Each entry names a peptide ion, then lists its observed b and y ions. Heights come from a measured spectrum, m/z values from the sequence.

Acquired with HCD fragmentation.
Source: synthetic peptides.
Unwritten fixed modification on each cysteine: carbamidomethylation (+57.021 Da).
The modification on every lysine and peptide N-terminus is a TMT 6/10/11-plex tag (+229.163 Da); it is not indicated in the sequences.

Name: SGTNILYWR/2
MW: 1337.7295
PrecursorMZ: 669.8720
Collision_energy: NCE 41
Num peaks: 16
175.119 559 y(1)
317.202 90 b(1)
319.176 10 y(4)^2
361.198 110 y(2)
374.224 70 b(2)
475.271 110 b(3)
524.262 90 y(3)
589.314 999 b(4)
637.346 70 y(4)
702.398 599 b(5)
750.430 50 y(5)
815.482 370 b(6)
864.473 50 y(6)
965.520 20 y(7)
978.546 90 b(7)
1022.542 90 y(8)

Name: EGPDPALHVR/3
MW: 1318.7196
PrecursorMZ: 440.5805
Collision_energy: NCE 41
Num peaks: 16
175.119 589 y(1)
206.127 130 y(3)^2
262.669 20 y(4)^2
274.187 220 y(2)
298.187 10 y(5)^2
346.714 20 y(6)^2
359.213 440 b(1)
411.246 340 y(3)
416.234 999 b(2)
513.287 50 b(3)
524.330 290 y(4)
595.367 270 y(5)
628.314 859 b(4)
692.420 130 y(6)
725.367 10 b(5)
796.404 20 b(6)

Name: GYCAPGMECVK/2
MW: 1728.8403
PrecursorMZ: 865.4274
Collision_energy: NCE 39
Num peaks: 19
287.192 440 b(1)
376.276 699 y(1)
450.255 430 b(2)
475.344 210 y(2)
525.270 50 y(7)^2
610.286 999 b(3)
635.375 410 y(3)
681.323 639 b(4)
764.417 210 y(4)
835.397 220 b(6)
895.458 120 y(5)
952.479 130 y(6)
966.438 140 b(7)
1049.532 819 y(7)
1095.480 190 b(8)
1120.569 100 y(8)
1255.511 120 b(9)
1354.579 80 b(10)
1443.663 60 y(10)

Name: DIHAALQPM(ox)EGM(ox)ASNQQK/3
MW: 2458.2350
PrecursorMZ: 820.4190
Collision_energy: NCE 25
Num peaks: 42
298.174 40 b(3)^2
333.692 110 b(4)^2
345.197 40 b(1)
369.211 320 b(5)^2
376.276 160 y(1)
425.753 230 b(6)^2
452.756 10 y(6)^2
458.281 40 b(2)
489.782 589 b(7)^2
504.334 140 y(2)
526.274 10 y(7)^2
538.309 30 b(8)^2
554.785 20 y(8)^2
595.340 100 b(3)
611.826 70 b(9)^2
619.306 20 y(9)^2
632.393 110 y(3)
666.377 120 b(4)
676.348 120 b(10)^2
692.824 10 y(10)^2
704.858 70 b(11)^2
737.414 180 b(5)
741.350 999 y(11)^2
746.436 150 y(4)
778.376 140 b(12)^2
805.379 50 y(12)^2
813.895 100 b(13)^2
833.468 250 y(5)
850.498 290 b(6)
857.411 40 b(14)^2
897.440 10 y(14)^2
904.505 180 y(6)
914.432 30 b(15)^2
978.557 839 b(7)
1042.491 30 b(17)^2
1051.540 40 y(7)
1108.562 120 y(8)
1222.645 20 b(9)
1237.604 60 y(9)
1351.688 10 b(10)
1384.640 10 y(10)
1481.693 160 y(11)

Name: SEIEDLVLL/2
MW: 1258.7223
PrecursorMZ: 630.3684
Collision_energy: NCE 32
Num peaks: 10
132.102 30 y(1)
245.186 400 y(2)
344.254 10 y(3)
446.245 60 b(2)
559.329 140 b(3)
688.371 70 b(4)
803.398 999 b(5)
916.482 999 b(6)
1015.551 549 b(7)
1128.635 20 b(8)

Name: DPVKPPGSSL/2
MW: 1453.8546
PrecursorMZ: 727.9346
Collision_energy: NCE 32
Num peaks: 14
345.197 999 b(1)
442.250 20 b(2)
460.240 50 y(5)
498.318 100 b(5)^2
541.318 90 b(3)
546.845 20 b(6)^2
555.840 50 y(9)^2
557.293 779 y(6)
575.355 90 b(7)^2
618.871 180 b(8)^2
662.387 140 b(9)^2
898.576 240 b(4)
914.551 80 y(7)
1110.672 290 y(9)

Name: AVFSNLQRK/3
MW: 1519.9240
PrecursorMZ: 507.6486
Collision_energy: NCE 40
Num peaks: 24
266.692 40 y(2)^2
301.207 739 b(1)
330.721 40 y(3)^2
376.276 939 y(1)
387.263 50 y(4)^2
400.276 999 b(2)
444.285 40 y(5)^2
487.801 70 y(6)^2
532.377 30 y(2)
547.344 699 b(3)
561.335 210 y(7)^2
573.335 70 b(8)^2
610.869 230 y(8)^2
634.376 529 b(4)
660.435 40 y(3)
748.419 759 b(5)
773.519 30 y(4)
861.503 250 b(6)
887.562 50 y(5)
974.594 140 y(6)
989.562 90 b(7)
1121.663 150 y(7)
1145.663 20 b(8)
1220.731 30 y(8)

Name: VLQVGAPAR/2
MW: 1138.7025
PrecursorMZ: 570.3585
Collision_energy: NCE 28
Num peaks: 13
175.119 679 y(1)
246.156 10 y(2)
329.239 999 b(1)
343.209 200 y(3)
414.246 40 y(4)
442.323 350 b(2)
471.267 290 y(5)
669.450 110 b(4)
698.394 150 y(7)
726.471 100 b(5)
797.508 380 b(6)
811.478 370 y(8)
965.598 120 b(8)

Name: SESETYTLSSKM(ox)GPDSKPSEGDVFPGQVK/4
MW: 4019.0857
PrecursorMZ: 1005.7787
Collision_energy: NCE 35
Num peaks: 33
317.202 57 b(1)
376.276 400 y(1)
379.242 143 y(5)^2
446.245 114 b(2)
452.776 57 y(6)^2
475.344 171 y(2)
603.403 57 y(3)
660.424 114 y(4)
662.319 114 b(4)
757.477 999 y(5)
763.367 86 b(5)
836.446 143 b(11)^2
844.775 57 b(17)^3
904.545 257 y(6)
909.963 57 b(12)^2
923.527 86 y(13)^2
926.430 86 b(6)
938.474 57 b(13)^2
949.151 57 b(20)^3
967.043 314 y(14)^2
1003.614 257 y(7)
1027.478 114 b(7)
1039.523 114 b(23)^3
1044.514 143 b(15)^2
1073.083 86 y(16)^2
1101.594 114 y(17)^2
1140.562 86 b(8)
1175.662 171 y(9)
1215.613 29 b(28)^3
1227.594 57 b(9)
1266.659 86 b(17)^2
1488.790 143 y(12)
1632.315 29 b(24)^2

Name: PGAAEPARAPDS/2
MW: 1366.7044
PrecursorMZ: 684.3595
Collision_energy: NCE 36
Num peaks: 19
221.077 10 y(2)
318.130 220 y(3)
384.244 80 b(2)
389.167 60 y(4)
455.282 120 b(3)
490.280 370 b(8)^2
525.798 120 b(9)^2
526.319 150 b(4)
545.268 20 y(5)
574.325 20 b(10)^2
631.838 999 b(11)^2
655.361 529 b(5)
713.358 330 y(7)
752.414 20 b(6)
823.451 60 b(7)
842.400 30 y(8)
913.437 60 y(9)
984.474 30 y(10)
1041.496 50 y(11)

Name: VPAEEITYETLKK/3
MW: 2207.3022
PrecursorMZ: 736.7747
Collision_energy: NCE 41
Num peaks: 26
329.239 999 b(1)
367.270 30 y(2)^2
376.276 370 y(1)
423.812 40 y(3)^2
426.291 30 b(2)
474.336 110 y(4)^2
497.328 90 b(3)
538.858 50 y(5)^2
620.389 60 y(6)^2
626.371 160 b(4)
670.913 80 y(7)^2
733.534 160 y(2)
755.414 240 b(5)
791.976 20 y(9)^2
846.618 70 y(3)
856.498 30 y(10)^2
868.498 50 b(6)
892.016 20 y(11)^2
940.543 80 y(12)^2
947.665 110 y(4)
969.545 40 b(7)
1076.708 80 y(5)
1239.771 70 y(6)
1261.651 20 b(9)
1340.819 90 y(7)
1453.903 10 y(8)

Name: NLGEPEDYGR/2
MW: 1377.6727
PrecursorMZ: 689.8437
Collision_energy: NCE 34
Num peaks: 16
175.119 150 y(1)
232.140 40 y(2)
344.213 250 b(1)
395.204 999 y(3)
457.297 160 b(2)
510.231 120 y(4)
514.319 80 b(3)
643.361 589 b(4)
736.326 340 y(6)
865.369 10 y(7)
869.457 100 b(6)
922.390 140 y(8)
984.484 519 b(7)
1035.474 110 y(9)
1147.547 20 b(8)
1204.568 60 b(9)

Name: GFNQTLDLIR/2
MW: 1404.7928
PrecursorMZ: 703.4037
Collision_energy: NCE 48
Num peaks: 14
175.119 999 y(1)
287.192 370 b(1)
288.203 140 y(2)
401.287 679 y(3)
434.260 300 b(2)
516.314 50 y(4)
548.303 310 b(3)
629.398 30 y(5)
676.362 190 b(4)
730.446 20 y(6)
777.409 90 b(5)
890.493 20 b(6)
972.547 10 y(8)
1005.520 120 b(7)